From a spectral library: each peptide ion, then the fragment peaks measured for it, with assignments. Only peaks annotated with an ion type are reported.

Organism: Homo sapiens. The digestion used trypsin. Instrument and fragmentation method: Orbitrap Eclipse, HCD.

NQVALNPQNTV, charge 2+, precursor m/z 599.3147
86.096:0.91 imm. L/I,
219.134:0.39 y2,
243.109:0.93 b2,
340.162:0.35 int. NPQ,
342.176:0.48 b3,
413.216:0.38 b4,
526.300:0.59 b5,
541.267:0.35 y5-NH3,
558.286:1.00 y5,
590.805:0.74 precursor-NH3^2,
640.347:0.46 b6,
672.329:0.65 y6
ID confidence: 99%